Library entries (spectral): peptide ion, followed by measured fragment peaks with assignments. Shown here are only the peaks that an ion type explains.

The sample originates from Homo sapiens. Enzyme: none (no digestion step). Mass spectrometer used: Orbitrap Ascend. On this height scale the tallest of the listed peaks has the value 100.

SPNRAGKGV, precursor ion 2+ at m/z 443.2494
118.09 : 1 = y1
157.10 : 4 = a2
175.11 : 3 = y2
347.69 : 3 = b7-NH3(2+)
384.71 : 8 = b8(2+)
434.74 : 1 = prec-NH3(2+)
455.24 : 3 = b4
583.30 : 8 = b6
587.37 : 3 = y6
624.36 : 18 = int(PNRAGK)
701.41 : 9 = y7
711.39 : 28 = b7
750.40 : 9 = b8-H2O
768.41 : 3 = b8
798.46 : 19 = y8
885.49 : 100 = prec
Confidence in the match: high

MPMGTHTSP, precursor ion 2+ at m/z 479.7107
110.07 : 20 = imm(H)
116.07 : 35 = y1
201.11 : 15 = a2
203.10 : 17 = y2
229.10 : 8 = b2
239.11 : 4 = int(TH)
356.66 : 11 = y7-H2O(2+)
360.14 : 5 = b3
378.66 : 4 = b7(2+)
422.18 : 5 = b8(2+)
524.23 : 12 = int(PMGTH)
581.27 : 7 = y6-H2O
599.28 : 8 = y6
625.28 : 5 = int(PMGTHT)
655.27 : 5 = b6
712.31 : 31 = y7-H2O
730.32 : 23 = y7
809.36 : 30 = y8-H2O
825.34 : 18 = b8-H2O
827.37 : 100 = y8
843.35 : 9 = b8
958.41 : 16 = prec
Confidence in the match: high

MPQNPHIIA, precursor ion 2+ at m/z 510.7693
110.07 : 4 = imm(H)
199.18 : 6 = int(II-CO)
201.11 : 4 = a2
203.14 : 12 = y2
226.12 : 5 = int(PQ)
227.18 : 3 = int(II)
229.10 : 2 = b2
235.12 : 8 = int(PH)
251.15 : 3 = int(HI)
340.16 : 3 = int(PQN)
348.20 : 2 = int(PHI)
357.16 : 3 = b3
436.74 : 2 = y8-NH3(2+)
453.28 : 4 = y4
461.29 : 3 = int(PHII)
471.20 : 4 = b4
550.34 : 11 = y5
574.27 : 12 = int(PQNPH)
664.38 : 3 = y6
677.32 : 30 = a6
687.36 : 38 = int(PQNPHI)
688.29 : 2 = b6-NH3
705.31 : 100 = b6
775.41 : 3 = y7-NH3
790.40 : 10 = a7
792.44 : 7 = y7
818.40 : 69 = b7
889.49 : 73 = y8
903.49 : 7 = a8
931.48 : 12 = b8
Confidence in the match: high

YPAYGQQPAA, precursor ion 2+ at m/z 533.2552
136.08 : 9 = imm(Y)
141.10 : 9 = int(PA-CO)
161.09 : 2 = y2
169.10 : 9 = int(PA)
233.13 : 7 = a2
257.12 : 3 = int(QQ)
258.15 : 31 = y3
261.12 : 4 = b2
332.16 : 6 = b3
467.23 : 2 = a4
495.22 : 8 = b4
517.24 : 4 = int(PAYGQ)
552.25 : 4 = b5
645.30 : 6 = int(PAYGQQ)
663.28 : 2 = b6-NH3
680.30 : 27 = b6
780.37 : 8 = a7
790.35 : 3 = b7-H2O
791.34 : 14 = b7-NH3
808.36 : 100 = b7
Confidence in the match: high